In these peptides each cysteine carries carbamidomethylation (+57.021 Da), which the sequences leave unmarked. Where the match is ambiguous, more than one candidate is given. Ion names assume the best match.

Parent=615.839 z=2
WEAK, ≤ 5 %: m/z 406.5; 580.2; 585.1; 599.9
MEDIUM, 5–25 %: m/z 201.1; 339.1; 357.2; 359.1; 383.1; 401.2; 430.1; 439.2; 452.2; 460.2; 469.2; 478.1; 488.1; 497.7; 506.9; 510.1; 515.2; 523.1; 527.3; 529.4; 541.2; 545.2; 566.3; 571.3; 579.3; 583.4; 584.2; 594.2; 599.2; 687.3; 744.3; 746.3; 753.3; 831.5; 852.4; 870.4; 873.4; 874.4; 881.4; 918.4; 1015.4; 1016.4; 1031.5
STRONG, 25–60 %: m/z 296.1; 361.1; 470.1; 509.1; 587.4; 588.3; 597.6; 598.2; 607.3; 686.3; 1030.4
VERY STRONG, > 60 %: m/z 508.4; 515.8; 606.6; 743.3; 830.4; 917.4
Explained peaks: 361.1 y3 +SVR, 460.2 y4 +V, 686.3 y6 +PE, 743.3 y7 +G, 830.4 y8 +S, 917.4 y9 +S, 1030.4 y10 +I, 515.8 y10^2+, 566.3 y11^2+ +T, 201.1 b2 +VT, 401.2 b4 +IS, 488.1 b5 +S, 545.2 b6 +G, 870.4 b9 +PEV, 571.3 y5-H2O, 296.1 b3-H2O, 383.1 b4-H2O, 470.1 b5-H2O, 527.3 b6-H2O, 753.3 b8-H2O, 852.4 b9-H2O, 606.6 prec-H2O^2+, 687.3 y6 iso1, 744.3 y7 iso1, 831.5 y8 iso1, 918.4 y9 iso1, 1031.5 y10 iso1
Interpretation: VTISSGPEVSVR
Assignment confidence: confident
Next best: none found
Formula: C52H91N15O19; Monoisotopic mass: 1229.6616 Da; Explained intensity: 59%; Measured neutral mass: 1229.663 Da

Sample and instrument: Experimental condition: run type: standard; material: synthetic tryptic peptide pool. The spectra come from Orbitrap Fusion ETD, and fragmentation was by CID. Expect fragment mass errors of up to 0.5 m/z. No biological sample was used; the peptides were synthesised.